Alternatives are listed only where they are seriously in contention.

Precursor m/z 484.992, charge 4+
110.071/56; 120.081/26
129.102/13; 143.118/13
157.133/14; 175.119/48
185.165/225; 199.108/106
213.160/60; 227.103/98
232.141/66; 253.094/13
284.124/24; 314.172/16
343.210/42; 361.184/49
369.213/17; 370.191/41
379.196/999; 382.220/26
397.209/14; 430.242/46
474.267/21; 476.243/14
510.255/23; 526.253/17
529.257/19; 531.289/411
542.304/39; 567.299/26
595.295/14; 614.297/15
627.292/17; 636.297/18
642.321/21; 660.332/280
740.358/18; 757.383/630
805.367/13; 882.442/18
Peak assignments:
* 175.12 = y1+
* 343.21 = y3+
* 430.24 = y4+
* 567.30 = y5+
* 882.44 = y8+
* 510.26 = y9++
* 382.22 = b4+
* 529.26 = b5+
* 805.37 = b7+
* 636.30 = b11++
* 627.29 = b11-H2O++
* 110.07 = immonium H
* 120.08 = immonium F
Putative peptide: RPGAM(+15.99)FELHDTVHSPAR, 90%
Monoisotopic mass: 1935.9374 Da | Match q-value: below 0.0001 | Protein match: Uncharacterized protein Rv2926c (Rv2926c, P9WL17) | Protein positions: 39-55 | Taxon: Mycobacterium tuberculosis | Residues whose order the peaks leave open: R1-A4, F6-E7, D10-T11, P15-A16
Another precursor seems to contribute: LVPEGIEGR, 2+, precursor 485.27. Ions: b2+ 213.16, y2+ 232.14, y3+ 361.18, y4+ 474.27, y5+ 531.29, y6+ 660.33, y7+ 757.38

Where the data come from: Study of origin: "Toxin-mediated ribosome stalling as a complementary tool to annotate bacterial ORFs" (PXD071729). Species sampled: Mycobacterium tuberculosis H37Rv. The protease here was trypsin. The measurements were made on Orbitrap Eclipse.